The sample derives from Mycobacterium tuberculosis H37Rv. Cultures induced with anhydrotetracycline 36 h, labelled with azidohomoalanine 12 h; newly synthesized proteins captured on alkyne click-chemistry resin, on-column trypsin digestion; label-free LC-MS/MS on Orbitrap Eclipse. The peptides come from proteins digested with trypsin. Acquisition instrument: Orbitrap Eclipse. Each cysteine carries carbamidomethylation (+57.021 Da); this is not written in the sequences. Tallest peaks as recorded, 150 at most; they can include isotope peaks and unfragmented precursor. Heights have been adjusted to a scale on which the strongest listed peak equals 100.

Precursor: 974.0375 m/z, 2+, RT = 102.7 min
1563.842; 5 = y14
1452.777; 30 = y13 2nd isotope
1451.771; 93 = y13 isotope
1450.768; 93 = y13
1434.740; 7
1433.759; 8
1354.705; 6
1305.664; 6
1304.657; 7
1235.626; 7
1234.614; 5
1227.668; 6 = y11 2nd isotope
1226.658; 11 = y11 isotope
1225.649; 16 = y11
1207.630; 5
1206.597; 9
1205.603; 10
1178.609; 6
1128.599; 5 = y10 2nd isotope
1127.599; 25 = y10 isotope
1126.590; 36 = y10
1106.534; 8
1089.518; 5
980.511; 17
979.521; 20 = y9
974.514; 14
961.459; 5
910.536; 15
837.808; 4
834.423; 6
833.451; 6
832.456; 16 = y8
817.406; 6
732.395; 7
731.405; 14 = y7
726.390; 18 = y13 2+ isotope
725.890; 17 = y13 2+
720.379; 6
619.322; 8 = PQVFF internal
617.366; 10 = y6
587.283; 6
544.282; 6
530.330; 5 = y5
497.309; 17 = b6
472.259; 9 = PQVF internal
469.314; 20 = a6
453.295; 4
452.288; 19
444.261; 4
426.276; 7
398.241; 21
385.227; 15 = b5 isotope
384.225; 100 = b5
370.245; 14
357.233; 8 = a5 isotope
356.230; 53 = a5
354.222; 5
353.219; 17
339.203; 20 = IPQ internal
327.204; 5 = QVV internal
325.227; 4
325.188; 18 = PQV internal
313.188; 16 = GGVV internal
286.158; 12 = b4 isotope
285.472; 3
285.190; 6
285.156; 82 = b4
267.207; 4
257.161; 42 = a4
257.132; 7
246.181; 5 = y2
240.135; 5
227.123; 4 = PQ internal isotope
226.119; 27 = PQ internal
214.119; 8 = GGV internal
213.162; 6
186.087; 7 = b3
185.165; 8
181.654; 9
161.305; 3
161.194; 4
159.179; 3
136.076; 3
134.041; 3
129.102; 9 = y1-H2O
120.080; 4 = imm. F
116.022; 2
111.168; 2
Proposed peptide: AGGVVIPQVFFTNSGQVVK
Conf.: 99%
Modifications: none; Molecular formula: C90H143N23O25; Monoisotopic mass: 1946.0625 Da; Mass error: -1.1 ppm; Source protein: DNA-binding protein Rv2175c (Rv2175c, O53509); Protein positions: 61-79; Neutral mass: 1946.060 Da